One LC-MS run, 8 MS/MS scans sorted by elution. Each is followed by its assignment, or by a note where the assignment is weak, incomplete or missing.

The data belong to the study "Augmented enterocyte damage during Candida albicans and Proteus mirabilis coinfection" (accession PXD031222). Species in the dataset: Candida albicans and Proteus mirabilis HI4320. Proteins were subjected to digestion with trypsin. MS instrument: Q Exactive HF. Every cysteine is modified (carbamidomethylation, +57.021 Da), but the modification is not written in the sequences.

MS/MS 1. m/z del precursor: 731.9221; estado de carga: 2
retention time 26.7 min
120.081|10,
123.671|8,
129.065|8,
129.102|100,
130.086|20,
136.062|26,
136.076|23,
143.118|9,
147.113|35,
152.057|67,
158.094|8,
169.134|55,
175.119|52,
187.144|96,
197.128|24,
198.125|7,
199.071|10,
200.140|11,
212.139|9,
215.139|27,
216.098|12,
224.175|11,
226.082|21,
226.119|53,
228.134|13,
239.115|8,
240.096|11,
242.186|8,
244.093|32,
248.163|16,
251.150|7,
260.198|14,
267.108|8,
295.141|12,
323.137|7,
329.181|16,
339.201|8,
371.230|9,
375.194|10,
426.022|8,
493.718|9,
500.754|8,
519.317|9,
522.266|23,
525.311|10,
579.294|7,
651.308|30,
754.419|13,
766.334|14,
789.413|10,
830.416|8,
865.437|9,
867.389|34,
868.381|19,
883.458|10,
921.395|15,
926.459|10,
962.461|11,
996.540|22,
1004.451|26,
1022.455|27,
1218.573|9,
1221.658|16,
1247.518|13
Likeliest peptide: KLPQIEQTHQIK
How sure: fairly high, 90%
Lower-ranked matches: none
Modifications: none
Explained intensity: 22%
Source protein: Nucleotidyltransferase domain-containing protein (PMI1544, B4EY58)
Taxon: Proteus mirabilis
Observed mass: 1461.830 Da
What each peak is: 129.102 is y(1)-H2O; 130.086 is y(1)-NH3; 147.113 is y(1); 224.175 is b(2)-H2O; 242.186 is b(2); 260.198 is y(2); 371.230 is y(3)-NH3; 525.311 is y(4); 754.419 is y(6); 865.437 is y(7)-H2O; 883.458 is y(7); 996.540 is y(8); 1221.658 is y(10)

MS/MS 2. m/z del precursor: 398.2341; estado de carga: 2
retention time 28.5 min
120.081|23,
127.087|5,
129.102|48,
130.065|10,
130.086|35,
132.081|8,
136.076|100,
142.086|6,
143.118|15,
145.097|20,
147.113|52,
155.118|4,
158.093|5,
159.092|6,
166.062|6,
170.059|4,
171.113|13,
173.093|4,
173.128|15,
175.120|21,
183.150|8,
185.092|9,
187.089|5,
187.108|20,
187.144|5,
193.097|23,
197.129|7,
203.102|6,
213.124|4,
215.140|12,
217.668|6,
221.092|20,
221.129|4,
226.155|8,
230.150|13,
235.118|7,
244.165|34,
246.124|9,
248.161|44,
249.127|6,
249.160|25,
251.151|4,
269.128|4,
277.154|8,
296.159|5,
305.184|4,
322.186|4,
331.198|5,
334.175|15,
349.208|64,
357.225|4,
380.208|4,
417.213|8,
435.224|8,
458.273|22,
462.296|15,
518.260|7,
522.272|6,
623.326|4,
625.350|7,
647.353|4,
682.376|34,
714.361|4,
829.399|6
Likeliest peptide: LGYITTK
How sure: high, 99%
Lower-ranked matches: none
Modifications: none
Explained intensity: 63%
Source protein: Conjugal transfer protein (taxB, B1VJ57)
Taxon: Proteus mirabilis
Observed mass: 794.454 Da
What each peak is: 129.102 is y(1)-H2O; 130.086 is y(1)-NH3; 136.076 is Y immonium; 143.118 is a(2); 147.113 is y(1); 171.113 is b(2); 185.092 is internal TT-H2O; 187.144 is internal IT-CO; 193.097 is internal GY-CO; 197.129 is internal IT-H2O; 203.102 is internal TT; 215.140 is internal IT; 221.092 is internal GY; 230.150 is y(2)-H2O; 248.161 is y(2); 249.160 is internal YI-CO; 277.154 is internal YI; 331.198 is y(3)-H2O; 334.175 is b(3); 349.208 is y(3); 435.224 is internal GYIT; 462.296 is y(4); 625.350 is y(5); 682.376 is y(6)

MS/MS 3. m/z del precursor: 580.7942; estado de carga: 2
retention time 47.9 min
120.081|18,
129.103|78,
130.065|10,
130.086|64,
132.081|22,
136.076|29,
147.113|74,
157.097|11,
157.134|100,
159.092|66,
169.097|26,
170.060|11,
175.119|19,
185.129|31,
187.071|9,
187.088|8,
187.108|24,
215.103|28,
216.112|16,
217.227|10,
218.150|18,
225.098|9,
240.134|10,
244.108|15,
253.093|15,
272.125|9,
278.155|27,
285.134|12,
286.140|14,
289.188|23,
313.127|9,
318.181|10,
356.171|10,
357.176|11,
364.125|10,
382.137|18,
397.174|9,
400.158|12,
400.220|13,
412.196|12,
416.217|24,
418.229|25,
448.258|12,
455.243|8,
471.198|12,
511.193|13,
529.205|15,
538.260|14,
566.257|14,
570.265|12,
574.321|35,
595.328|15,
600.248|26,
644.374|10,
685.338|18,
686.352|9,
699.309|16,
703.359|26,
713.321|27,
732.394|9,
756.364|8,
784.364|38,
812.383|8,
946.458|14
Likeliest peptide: ALEDHFAVMK
How sure: high, 99%
Lower-ranked matches: none
Modifications: none
Explained intensity: 46%
Source protein: Glucose-6-phosphate isomerase (pgi, B4EYR8)
Taxon: Proteus mirabilis
Observed mass: 1159.574 Da
What each peak is: 120.081 is F immonium; 129.103 is y(1)-H2O; 130.086 is y(1)-NH3; 147.113 is y(1); 157.134 is a(2); 185.129 is b(2); 278.155 is y(2); 318.181 is internal FAV; 356.171 is internal HFA; 364.125 is internal EDH-H2O; 382.137 is internal EDH; 448.258 is y(4); 455.243 is internal HFAV; 471.198 is internal DHFA; 529.205 is internal EDHF; 538.260 is a(5); 566.257 is b(5); 595.328 is y(5); 713.321 is b(6); 732.394 is y(6); 756.364 is a(7); 784.364 is b(7)
Probably mixed in: VDGWEGVEAAK (2+), giving 215.103 is b(2); 218.150 is y(2); 272.125 is b(3); 289.188 is y(3); 418.229 is y(4); 574.321 is y(6); 703.359 is y(7); 946.458 is y(9)

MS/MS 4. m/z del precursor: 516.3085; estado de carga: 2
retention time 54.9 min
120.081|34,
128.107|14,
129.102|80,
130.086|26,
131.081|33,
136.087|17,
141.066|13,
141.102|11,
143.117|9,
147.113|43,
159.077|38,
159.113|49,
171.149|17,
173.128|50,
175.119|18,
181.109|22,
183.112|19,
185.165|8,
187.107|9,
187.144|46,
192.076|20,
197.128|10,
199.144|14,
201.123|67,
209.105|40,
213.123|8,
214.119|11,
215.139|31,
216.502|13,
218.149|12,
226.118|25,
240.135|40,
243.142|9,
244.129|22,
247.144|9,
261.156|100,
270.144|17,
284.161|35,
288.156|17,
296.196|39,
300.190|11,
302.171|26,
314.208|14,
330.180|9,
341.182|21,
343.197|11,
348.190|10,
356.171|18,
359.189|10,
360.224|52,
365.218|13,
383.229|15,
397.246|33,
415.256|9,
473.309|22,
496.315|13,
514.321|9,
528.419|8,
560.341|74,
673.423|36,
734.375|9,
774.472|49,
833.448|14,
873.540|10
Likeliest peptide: ASVTLSLVNK
How sure: high, 99%
Lower-ranked matches: none
Modifications: none
Explained intensity: 53%
Source protein: Protease 3 (ptrA, B4F2F8)
Taxon: Proteus mirabilis
Observed mass: 1030.602 Da
What each peak is: 129.102 is y(1)-H2O; 130.086 is y(1)-NH3; 131.081 is a(2); 141.066 is b(2)-H2O; 147.113 is y(1); 159.077 is b(2); 240.135 is b(3)-H2O; 244.129 is y(2)-NH3; 261.156 is y(2); 270.144 is internal SVT-H2O; 284.161 is internal TLS-H2O; 288.156 is internal SVT; 296.196 is internal VTL-H2O; 300.190 is internal SLV; 302.171 is internal TLS; 314.208 is internal VTL; 341.182 is b(4)-H2O; 343.197 is y(3)-NH3; 359.189 is b(4); 360.224 is y(3); 415.256 is internal TLSL; 473.309 is y(4); 560.341 is y(5); 673.423 is y(6); 774.472 is y(7); 873.540 is y(8)

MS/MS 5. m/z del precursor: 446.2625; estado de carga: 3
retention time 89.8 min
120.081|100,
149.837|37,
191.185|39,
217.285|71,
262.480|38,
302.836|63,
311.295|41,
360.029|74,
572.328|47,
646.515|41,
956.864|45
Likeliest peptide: IAQPELIHFIR
How sure: low, 60%
Lower-ranked matches: none
Observed mass: 1335.766 Da
What each peak is: 120.081 is F immonium; 572.328 is y(4)

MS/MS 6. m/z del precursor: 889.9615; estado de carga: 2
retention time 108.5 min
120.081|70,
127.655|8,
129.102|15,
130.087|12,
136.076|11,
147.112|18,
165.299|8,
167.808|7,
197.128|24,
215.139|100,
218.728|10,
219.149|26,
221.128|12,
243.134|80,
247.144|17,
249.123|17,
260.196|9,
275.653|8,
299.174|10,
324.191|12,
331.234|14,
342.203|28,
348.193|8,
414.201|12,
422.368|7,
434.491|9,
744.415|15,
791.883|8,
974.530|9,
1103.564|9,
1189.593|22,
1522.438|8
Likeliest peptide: EIVFTSGATEADNLALK
How sure: high, 99%
Lower-ranked matches: none
Modifications: none
Explained intensity: 81%
Source protein: Cysteine desulfurase IscS (iscS, B4EZU8)
Taxon: Proteus mirabilis
Observed mass: 1777.908 Da
What each peak is: 120.081 is F immonium; 129.102 is y(1)-H2O; 130.087 is y(1)-NH3; 147.112 is y(1); 215.139 is a(2); 219.149 is internal VF-CO; 221.128 is internal FT-CO; 243.134 is b(2); 247.144 is internal VF; 249.123 is internal FT; 260.196 is y(2); 299.174 is internal NLA; 324.191 is b(3)-H2O; 331.234 is y(3); 342.203 is b(3); 348.193 is internal VFT; 414.201 is internal ADNL; 744.415 is y(7); 974.530 is y(9); 1189.593 is y(12)

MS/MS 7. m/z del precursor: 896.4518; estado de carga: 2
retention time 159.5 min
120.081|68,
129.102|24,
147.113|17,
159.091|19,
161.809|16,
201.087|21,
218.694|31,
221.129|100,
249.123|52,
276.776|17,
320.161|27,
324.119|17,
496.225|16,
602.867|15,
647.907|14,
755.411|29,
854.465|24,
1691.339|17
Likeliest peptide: TFAEFDNIVGFQYLK
How sure: fairly high, 90%
Lower-ranked matches: none
Modifications: none
Explained intensity: 69%
Source protein: Probable endonuclease 4 (nfo, B4ETA5)
Taxon: Proteus mirabilis
Observed mass: 1790.889 Da
What each peak is: 120.081 is F immonium; 129.102 is y(1)-H2O; 147.113 is y(1); 201.087 is internal AE; 221.129 is a(2); 249.123 is b(2); 320.161 is b(3); 755.411 is y(6); 854.465 is y(7)

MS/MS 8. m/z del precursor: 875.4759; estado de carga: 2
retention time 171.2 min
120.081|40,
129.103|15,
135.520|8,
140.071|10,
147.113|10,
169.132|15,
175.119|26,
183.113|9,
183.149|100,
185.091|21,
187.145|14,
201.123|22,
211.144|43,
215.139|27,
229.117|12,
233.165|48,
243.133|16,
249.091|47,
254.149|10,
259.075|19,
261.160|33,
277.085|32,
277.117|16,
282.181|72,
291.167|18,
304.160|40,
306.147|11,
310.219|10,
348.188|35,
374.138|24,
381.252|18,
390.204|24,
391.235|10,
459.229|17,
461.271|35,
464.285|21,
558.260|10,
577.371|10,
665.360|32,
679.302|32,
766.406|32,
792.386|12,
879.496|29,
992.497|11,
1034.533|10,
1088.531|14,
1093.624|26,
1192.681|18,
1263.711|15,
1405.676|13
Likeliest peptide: M(+15.99)EPIAVTILTGFLGSGK
How sure: high, 99%
Lower-ranked matches: none
Modifications: oxidation on M1
Explained intensity: 45%
Source protein: ATP-binding protein (PMI0144, B4EU82)
Taxon: Proteus mirabilis
Observed mass: 1748.937 Da
What each peak is: 120.081 is F immonium; 129.103 is y(1)-H2O; 147.113 is y(1); 249.091 is a(2); 259.075 is b(2)-H2O; 277.085 is b(2); 282.181 is internal PIA; 291.167 is y(3); 306.147 is internal TGF; 348.188 is y(4); 374.138 is b(3); 381.252 is internal PIAV; 461.271 is y(5); 558.260 is b(5); 665.360 is y(7); 766.406 is y(8); 879.496 is y(9); 1093.624 is y(11); 1192.681 is y(12); 1263.711 is y(13)